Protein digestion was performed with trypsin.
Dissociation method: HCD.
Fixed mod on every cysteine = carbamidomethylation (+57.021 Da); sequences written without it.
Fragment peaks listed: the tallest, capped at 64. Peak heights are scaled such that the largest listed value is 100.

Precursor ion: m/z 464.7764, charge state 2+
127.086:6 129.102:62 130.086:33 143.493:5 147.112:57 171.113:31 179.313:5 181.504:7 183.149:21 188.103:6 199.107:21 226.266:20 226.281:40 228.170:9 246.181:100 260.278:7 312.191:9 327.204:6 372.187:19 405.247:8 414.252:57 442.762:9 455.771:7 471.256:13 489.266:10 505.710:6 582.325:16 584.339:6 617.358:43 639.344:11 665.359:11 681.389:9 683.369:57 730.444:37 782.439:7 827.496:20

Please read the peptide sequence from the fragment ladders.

Given a precursor m/z of 464.7764 and a charge of 2+, the neutral mass equals 927.538 Da.

y series, reading in from the C-terminus, initial value water plus a proton (19.018):
y1 147.112: +128.094 = K
y2 246.181: +99.069 = V
y4 489.266: +243.085 = tentatively D + Q, or E + N, or G + W, order unknown
y5 617.358: +128.092 = K
y6 730.444: +113.086 = L/I
y7 827.496: +97.052 = P
Mass difference, last y ion to MH+: 101.05 = T

b-ion series, N-terminus onward, starting at 1.007 (a proton):
b2 199.107: +198.100 = tentatively P + T, order unknown
b3 312.191: +113.084 = L/I
b? 683.369: +371.178 = a stretch of undetermined residues
b? 782.439: +99.070 = V
Going from the last b ion to the whole peptide (MH+ minus water): 128.10 = K

The steps fix TPLK[243.085]VK, where a mass stands for residues that they leave open. Any L could be I.

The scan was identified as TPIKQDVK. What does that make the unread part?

243.085: QD, 243.086 by calculation
Calculated mass 927.539 Da; observed 927.538 Da.

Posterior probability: 99%
Fragment matches: 129.102 y1-H2O, 130.086 y1-NH3, 147.112 y1, 171.113 a2, 199.107 b2, 228.170 y2-H2O, 246.181 y2, 312.191 b3, 372.187 internal-KQD, 405.247 y7-H2O++, 414.252 y7++, 455.771 precursor-H2O++, 471.256 y4-H2O, 489.266 y4, 582.325 internal-PIKQD, 617.358 y5, 665.359 b6-H2O, 681.389 internal-PIKQDV, 683.369 b6, 730.444 y6, 782.439 b7, 827.496 y7